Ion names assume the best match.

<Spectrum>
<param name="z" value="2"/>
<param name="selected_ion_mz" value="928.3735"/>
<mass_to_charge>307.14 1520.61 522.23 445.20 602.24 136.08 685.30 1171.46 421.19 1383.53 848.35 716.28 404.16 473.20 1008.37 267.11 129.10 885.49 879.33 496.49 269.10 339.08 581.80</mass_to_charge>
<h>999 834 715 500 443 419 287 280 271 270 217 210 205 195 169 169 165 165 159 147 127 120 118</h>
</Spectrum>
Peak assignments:
* 307.14 = y2
* 421.19 = y3
* 522.23 = y4
* 685.30 = y5
* 848.35 = y6
* 1383.53 = y10
* 1520.61 = y11
* 473.20 = b4
* 602.24 = b5
* 716.28 = b6
* 879.33 = b7
* 1008.37 = b8
* 1171.46 = b9
* 129.10 = y1-18
* 404.16 = y3-17
* 445.20 = a4
* 267.11 = int(HE)
* 269.10 = int(MH)
* 136.08 = imm. Y
Sequences that fit:
  FGMHENYEYYTNC(cam)K	0.99
Formula: C82H110N20O26S2
Calculated mass: 1854.7342 Da
Share of listed intensity explained: 92%
Source protein: Protein DD3-3 (NEMVEDRAFT_v1g190366, A7SJ97)
Protein positions: 124-137
Observed mass: 1854.732 Da

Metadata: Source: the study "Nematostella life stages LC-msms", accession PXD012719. Sample species: Nematostella vectensis. The proteins underwent trypsin digestion. The mass spectrometer used for acquisition was Q Exactive. Charge deconvolution was applied to those fragments whose charge was readable.